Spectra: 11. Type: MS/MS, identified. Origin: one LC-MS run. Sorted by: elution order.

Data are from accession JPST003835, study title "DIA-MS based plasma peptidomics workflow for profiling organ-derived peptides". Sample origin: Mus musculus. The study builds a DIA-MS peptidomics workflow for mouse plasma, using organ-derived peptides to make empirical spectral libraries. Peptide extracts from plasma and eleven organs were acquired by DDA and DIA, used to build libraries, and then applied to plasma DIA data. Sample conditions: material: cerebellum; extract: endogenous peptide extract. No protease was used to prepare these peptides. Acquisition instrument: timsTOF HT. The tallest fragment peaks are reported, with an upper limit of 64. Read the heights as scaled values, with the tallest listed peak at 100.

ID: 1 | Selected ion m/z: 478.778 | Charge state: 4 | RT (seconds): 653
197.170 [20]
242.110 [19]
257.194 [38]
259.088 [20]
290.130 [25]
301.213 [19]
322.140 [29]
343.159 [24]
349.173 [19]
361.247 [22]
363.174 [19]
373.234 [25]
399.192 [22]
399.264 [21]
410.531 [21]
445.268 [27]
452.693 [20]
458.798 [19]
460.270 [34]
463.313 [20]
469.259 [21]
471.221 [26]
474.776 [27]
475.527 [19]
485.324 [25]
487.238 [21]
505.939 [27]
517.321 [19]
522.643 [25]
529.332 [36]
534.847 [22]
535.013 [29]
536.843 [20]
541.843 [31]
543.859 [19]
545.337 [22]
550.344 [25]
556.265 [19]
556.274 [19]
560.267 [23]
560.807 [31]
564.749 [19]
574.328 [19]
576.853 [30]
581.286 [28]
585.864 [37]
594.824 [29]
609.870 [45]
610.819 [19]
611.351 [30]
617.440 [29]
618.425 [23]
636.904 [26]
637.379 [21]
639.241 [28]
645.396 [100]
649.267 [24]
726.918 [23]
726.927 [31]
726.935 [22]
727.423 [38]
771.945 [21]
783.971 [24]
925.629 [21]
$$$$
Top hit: SKMIYASSKDAIKKKLT
Est. probability: 0.99
Could also be: none in contention
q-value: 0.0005 | Organism: Mus musculus
Labelled peaks: 361.247 -> y3, 458.798 -> y8²⁺, 522.643 -> y14³⁺, 556.274 -> b10²⁺, 609.870 -> y11²⁺, 617.440 -> y5, 645.396 -> y12²⁺, 726.927 -> y13²⁺, 727.423 -> y13²⁺ 13C

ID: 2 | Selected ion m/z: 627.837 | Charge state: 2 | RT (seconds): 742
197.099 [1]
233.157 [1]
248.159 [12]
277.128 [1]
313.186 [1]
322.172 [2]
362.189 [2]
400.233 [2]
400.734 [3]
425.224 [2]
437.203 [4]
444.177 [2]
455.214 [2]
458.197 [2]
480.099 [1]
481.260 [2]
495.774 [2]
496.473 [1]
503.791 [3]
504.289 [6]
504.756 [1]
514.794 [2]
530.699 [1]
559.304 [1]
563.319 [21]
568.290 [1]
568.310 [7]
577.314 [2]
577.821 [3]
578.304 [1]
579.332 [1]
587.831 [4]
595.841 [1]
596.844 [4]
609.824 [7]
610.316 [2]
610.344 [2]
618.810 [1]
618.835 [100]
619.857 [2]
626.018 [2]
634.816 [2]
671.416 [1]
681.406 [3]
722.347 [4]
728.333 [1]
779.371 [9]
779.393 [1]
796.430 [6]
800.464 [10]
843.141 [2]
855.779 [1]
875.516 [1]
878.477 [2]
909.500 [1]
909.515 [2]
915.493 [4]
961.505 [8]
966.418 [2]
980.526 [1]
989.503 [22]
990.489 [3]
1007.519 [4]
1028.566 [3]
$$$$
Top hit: EPIDERGPIKT
Est. probability: 0.99
Could also be: none in contention
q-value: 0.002 | Organism: Mus musculus
Labelled peaks: 248.159 -> y2, 322.172 -> b3-H2O, 400.734 -> y7²⁺, 437.203 -> b4-H2O, 455.214 -> b4, 458.197 -> int. DERG, 514.794 -> y9²⁺, 559.304 -> b10-H2O²⁺, 563.319 -> y10²⁺, 568.310 -> b10²⁺, 618.835 -> prec-H2O²⁺, 671.416 -> y6, 722.347 -> b6-H2O, 779.371 -> b7-H2O, 800.464 -> y7, 915.493 -> y8, 989.503 -> b9-H2O, 990.489 -> b9-NH3, 1007.519 -> b9, 1028.566 -> y9

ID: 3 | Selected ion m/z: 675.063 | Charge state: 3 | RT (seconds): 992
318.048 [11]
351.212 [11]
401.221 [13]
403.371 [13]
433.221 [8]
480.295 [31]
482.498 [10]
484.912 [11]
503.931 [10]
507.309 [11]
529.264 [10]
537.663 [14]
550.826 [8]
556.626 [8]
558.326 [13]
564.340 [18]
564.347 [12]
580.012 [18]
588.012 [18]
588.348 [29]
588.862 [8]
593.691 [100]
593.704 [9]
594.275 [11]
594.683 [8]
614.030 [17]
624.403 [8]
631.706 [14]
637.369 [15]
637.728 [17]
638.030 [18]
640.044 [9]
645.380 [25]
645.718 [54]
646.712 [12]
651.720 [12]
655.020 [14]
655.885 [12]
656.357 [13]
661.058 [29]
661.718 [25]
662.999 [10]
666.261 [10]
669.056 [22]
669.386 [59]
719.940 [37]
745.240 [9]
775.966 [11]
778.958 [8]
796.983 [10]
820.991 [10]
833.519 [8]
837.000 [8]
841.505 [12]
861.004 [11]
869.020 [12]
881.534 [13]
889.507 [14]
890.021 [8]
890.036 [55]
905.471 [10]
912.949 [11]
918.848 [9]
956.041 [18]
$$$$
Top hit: IMPKDIQLARRIRGERA
Est. probability: 0.90
Could also be: none in contention
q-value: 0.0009
Labelled peaks: 351.212 -> y6²⁺, 507.309 -> y8²⁺, 593.691 -> y15³⁺, 637.369 -> y16³⁺, 669.056 -> prec-H2O³⁺, 669.386 -> prec-NH3³⁺, 719.940 -> y12²⁺, 841.505 -> y14²⁺, 889.507 -> b15²⁺, 890.021 -> y15²⁺

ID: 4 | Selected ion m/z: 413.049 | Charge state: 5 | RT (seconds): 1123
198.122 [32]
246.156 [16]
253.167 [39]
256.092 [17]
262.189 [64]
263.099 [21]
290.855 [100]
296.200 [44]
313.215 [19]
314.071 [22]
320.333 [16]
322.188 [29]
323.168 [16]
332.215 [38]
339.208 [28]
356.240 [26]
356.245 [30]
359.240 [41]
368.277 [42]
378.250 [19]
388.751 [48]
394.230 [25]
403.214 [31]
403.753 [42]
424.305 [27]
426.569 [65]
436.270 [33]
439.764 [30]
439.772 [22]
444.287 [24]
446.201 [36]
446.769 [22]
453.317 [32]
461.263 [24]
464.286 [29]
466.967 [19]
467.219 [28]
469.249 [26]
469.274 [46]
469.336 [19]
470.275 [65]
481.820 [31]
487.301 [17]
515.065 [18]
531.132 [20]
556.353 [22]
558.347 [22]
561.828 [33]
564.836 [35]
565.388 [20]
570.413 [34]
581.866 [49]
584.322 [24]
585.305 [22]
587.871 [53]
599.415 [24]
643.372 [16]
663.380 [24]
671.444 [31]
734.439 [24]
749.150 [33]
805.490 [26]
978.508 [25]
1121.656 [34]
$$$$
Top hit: AIHAKRVTIMPKDIQLAR
Est. probability: 0.90
Could also be: none in contention
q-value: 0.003
Labelled peaks: 246.156 -> y2, 322.188 -> b3, 339.208 -> b6²⁺, 359.240 -> y3, 388.751 -> b7²⁺, 470.275 -> y4-NH3, 487.301 -> y4, 584.322 -> y10-NH3²⁺, 643.372 -> y11²⁺, 1121.656 -> b10

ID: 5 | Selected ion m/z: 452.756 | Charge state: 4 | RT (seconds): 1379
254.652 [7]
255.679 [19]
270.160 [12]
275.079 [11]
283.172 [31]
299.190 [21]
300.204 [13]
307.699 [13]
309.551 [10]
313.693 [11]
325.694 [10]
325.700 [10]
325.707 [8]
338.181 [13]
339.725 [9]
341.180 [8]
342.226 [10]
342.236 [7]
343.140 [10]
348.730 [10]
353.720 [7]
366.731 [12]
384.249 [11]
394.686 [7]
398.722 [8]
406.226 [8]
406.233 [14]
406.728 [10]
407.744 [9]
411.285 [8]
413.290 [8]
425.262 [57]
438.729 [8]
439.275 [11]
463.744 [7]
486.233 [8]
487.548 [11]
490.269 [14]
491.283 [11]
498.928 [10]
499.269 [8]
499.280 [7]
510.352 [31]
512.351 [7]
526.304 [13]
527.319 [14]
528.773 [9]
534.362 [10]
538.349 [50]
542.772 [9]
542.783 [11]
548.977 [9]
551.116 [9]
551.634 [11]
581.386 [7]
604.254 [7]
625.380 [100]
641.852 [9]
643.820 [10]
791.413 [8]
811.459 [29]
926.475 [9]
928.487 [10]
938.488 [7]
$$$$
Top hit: RKPGVSVASDWSIHLR
Est. probability: 0.90
Could also be: none in contention
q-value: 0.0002 | Organism: Mus musculus
Labelled peaks: 338.181 -> int. SIH, 341.180 -> int. PGVS, 353.720 -> b7-H2O²⁺, 406.233 -> y6²⁺, 411.285 -> a4, 425.262 -> y3, 439.275 -> b4, 463.744 -> y7²⁺, 490.269 -> b10-H2O²⁺, 499.280 -> b10²⁺, 510.352 -> a5, 538.349 -> b5, 542.783 -> y9²⁺, 625.380 -> b6, 811.459 -> y6, 926.475 -> y7

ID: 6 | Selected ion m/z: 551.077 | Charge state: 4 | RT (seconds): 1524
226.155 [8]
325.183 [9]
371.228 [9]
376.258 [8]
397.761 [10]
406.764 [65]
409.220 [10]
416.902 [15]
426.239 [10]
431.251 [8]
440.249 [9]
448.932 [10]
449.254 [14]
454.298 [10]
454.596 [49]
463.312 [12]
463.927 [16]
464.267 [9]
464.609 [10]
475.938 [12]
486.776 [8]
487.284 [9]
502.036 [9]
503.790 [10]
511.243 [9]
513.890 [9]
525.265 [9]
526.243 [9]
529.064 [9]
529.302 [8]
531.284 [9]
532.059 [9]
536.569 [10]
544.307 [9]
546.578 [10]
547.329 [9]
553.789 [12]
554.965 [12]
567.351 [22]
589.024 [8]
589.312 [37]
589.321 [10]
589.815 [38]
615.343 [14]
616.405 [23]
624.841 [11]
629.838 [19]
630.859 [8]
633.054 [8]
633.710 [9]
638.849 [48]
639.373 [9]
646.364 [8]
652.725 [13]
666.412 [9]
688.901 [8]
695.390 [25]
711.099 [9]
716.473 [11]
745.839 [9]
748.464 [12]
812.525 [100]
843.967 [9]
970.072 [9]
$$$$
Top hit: ASFKRMNVDKVIPVEKLVK
Est. probability: 0.90
Could also be: none in contention
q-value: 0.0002 | Organism: Mus musculus
Labelled peaks: 371.228 -> int. EKL, 397.761 -> y7-H2O²⁺, 406.764 -> y7²⁺, 426.239 -> b11³⁺, 454.298 -> y8-H2O²⁺, 463.312 -> y8²⁺, 463.927 -> b12³⁺, 525.265 -> b9²⁺, 529.302 -> b14³⁺, 546.578 -> prec-H2O⁴⁺, 567.351 -> int. PVEKL, 589.312 -> b10²⁺, 589.815 -> b10²⁺ 13C, 616.405 -> y5, 629.838 -> b11-H2O²⁺, 638.849 -> b11²⁺, 695.390 -> b12²⁺, 812.525 -> y7

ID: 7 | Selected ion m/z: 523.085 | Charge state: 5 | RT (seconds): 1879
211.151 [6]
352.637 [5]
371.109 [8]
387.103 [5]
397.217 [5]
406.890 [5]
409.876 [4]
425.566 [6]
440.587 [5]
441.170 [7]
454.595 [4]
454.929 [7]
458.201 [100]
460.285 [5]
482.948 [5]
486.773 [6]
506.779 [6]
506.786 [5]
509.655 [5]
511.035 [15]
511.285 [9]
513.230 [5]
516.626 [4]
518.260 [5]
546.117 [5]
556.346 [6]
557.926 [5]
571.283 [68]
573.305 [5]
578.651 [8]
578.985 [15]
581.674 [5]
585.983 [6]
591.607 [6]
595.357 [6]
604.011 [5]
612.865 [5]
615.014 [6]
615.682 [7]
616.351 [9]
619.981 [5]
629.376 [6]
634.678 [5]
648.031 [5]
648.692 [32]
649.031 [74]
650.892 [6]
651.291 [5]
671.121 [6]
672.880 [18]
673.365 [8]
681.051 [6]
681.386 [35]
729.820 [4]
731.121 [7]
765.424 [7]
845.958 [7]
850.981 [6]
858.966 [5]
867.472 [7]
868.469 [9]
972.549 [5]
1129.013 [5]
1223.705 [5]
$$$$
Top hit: REGDLPPLWWHIVTRPRERPT
Est. probability: 0.90
Could also be: none in contention
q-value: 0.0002 | Organism: Mus musculus
Labelled peaks: 441.170 -> b4-NH3, 454.595 -> y11³⁺, 454.929 -> y11³⁺ 13C, 458.201 -> b4, 506.786 -> y8²⁺, 516.626 -> y12³⁺, 571.283 -> b5, 578.651 -> y13³⁺, 578.985 -> y13³⁺ 13C, 612.865 -> y10²⁺, 616.351 -> y14³⁺, 648.692 -> y15³⁺, 649.031 -> y15³⁺ 13C, 672.880 -> y11-NH3²⁺, 681.051 -> y16³⁺, 681.386 -> y11²⁺, 765.424 -> y12-H2O²⁺, 858.966 -> y13-NH3²⁺, 867.472 -> y13²⁺, 972.549 -> y15²⁺

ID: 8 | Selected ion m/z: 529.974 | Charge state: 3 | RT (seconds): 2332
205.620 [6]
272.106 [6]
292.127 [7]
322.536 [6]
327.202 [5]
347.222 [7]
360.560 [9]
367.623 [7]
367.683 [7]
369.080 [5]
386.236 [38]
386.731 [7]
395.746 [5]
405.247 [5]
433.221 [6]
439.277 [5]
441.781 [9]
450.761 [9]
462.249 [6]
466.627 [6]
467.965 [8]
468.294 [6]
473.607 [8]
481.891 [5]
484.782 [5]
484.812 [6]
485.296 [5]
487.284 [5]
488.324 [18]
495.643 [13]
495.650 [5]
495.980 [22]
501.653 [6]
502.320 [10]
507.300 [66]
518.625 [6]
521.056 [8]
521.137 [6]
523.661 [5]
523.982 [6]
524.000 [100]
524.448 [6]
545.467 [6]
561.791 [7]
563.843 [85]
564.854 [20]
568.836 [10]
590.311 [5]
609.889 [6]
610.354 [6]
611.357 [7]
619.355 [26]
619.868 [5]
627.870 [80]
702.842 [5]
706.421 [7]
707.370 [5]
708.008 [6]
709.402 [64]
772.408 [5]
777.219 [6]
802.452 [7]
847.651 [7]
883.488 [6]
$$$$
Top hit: GLYQLLEPRMIVR
Est. probability: 0.99
Could also be: none in contention
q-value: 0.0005 | Organism: Mus musculus
Labelled peaks: 292.127 -> int. YQ, 386.236 -> y6²⁺, 450.761 -> y7²⁺, 507.300 -> y8²⁺, 563.843 -> y9²⁺, 619.355 -> y10-NH3²⁺, 627.870 -> y10²⁺, 709.402 -> y11²⁺, 883.488 -> y7-NH3

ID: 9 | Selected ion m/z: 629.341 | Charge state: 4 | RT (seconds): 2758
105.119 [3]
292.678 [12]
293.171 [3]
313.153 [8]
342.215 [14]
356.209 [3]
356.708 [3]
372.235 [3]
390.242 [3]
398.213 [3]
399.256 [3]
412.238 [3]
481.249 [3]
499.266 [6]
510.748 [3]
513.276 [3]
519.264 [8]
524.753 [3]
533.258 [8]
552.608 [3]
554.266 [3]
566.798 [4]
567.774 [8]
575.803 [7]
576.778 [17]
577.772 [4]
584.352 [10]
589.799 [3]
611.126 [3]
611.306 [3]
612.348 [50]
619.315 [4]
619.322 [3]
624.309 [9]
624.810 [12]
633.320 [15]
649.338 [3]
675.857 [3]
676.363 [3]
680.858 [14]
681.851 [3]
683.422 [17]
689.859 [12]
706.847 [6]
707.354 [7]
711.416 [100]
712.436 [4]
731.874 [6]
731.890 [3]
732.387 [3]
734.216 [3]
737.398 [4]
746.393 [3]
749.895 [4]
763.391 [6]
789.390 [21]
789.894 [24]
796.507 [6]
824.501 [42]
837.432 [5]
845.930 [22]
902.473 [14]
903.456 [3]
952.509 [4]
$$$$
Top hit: SGPRTLVLLDNLNVRDTHSLFF
Est. probability: 0.90
Could also be: none in contention
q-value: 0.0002 | Organism: Mus musculus
Labelled peaks: 313.153 -> y2, 356.209 -> b7²⁺, 398.213 -> b4, 481.249 -> b5-H2O, 499.266 -> b5, 513.276 -> y4, 584.352 -> a6, 612.348 -> b6, 683.422 -> a7, 711.416 -> b7, 731.874 -> y12²⁺, 789.390 -> y13²⁺, 789.894 -> y13²⁺ 13C, 796.507 -> a8, 824.501 -> b8, 837.432 -> y14-NH3²⁺, 845.930 -> y14²⁺, 902.473 -> y15²⁺

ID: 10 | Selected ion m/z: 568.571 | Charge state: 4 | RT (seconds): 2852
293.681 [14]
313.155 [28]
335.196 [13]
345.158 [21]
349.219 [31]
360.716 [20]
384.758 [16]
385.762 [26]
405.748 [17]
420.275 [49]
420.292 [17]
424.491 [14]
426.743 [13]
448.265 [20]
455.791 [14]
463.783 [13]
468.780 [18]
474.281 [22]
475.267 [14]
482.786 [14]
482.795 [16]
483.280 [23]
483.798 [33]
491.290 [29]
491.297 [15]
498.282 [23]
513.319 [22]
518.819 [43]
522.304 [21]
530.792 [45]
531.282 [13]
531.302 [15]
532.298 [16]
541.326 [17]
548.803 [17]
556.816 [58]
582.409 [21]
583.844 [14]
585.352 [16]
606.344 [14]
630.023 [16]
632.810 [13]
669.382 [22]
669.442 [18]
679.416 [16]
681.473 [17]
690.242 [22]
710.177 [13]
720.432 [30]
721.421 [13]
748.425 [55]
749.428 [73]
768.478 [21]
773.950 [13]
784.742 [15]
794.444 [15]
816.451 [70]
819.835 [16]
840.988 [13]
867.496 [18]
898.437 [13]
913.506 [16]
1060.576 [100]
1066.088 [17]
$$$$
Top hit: ADLRKLAVNMVPFPRLHFF
Est. probability: 0.90
Could also be: none in contention
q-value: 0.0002
Labelled peaks: 313.155 -> y2, 345.158 -> int. VNM, 349.219 -> b6²⁺, 482.786 -> b9-NH3²⁺, 491.297 -> b9²⁺, 498.282 -> int. PFPR, 530.792 -> y8²⁺, 556.816 -> b10²⁺, 606.344 -> b11²⁺, 679.416 -> b6-H2O, 748.425 -> int. PFPRLH, 768.478 -> b7, 816.451 -> y6, 1060.576 -> y8

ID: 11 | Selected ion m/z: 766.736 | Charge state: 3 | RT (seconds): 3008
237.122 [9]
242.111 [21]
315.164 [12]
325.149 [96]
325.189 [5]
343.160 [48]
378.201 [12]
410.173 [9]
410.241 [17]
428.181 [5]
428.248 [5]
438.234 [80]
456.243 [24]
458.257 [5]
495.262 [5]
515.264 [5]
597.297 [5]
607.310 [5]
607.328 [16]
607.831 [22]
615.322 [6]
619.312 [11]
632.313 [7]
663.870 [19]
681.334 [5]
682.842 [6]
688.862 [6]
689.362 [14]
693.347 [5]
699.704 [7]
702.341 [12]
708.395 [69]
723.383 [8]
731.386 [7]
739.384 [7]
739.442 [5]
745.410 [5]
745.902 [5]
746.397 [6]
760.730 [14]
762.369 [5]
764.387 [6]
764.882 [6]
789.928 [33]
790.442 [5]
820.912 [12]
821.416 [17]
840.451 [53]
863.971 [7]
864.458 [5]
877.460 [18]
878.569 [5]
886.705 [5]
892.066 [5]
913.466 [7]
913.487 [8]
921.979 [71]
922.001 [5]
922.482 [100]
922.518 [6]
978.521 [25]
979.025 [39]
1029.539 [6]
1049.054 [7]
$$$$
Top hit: [Acetyl]-AAGTLYTYPENWRAFKALIA
Est. probability: 0.90
Could also be: none in contention
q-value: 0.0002 | Organism: Mus musculus
Labelled peaks: 242.111 -> b3, 315.164 -> a4, 325.149 -> b4-H2O, 343.160 -> b4, 378.201 -> int. TLY, 410.173 -> int. YTY-H2O, 428.181 -> int. YTY, 428.248 -> a5, 438.234 -> b5-H2O, 456.243 -> b5, 619.312 -> b6, 702.341 -> b7-H2O, 708.395 -> y12²⁺, 760.730 -> prec-H2O³⁺, 789.928 -> y13²⁺, 840.451 -> y14²⁺, 913.466 -> y15-NH3²⁺, 921.979 -> y15²⁺, 922.482 -> y15²⁺ 13C, 978.521 -> y16²⁺, 979.025 -> y16²⁺ 13C, 1049.054 -> y18-NH3²⁺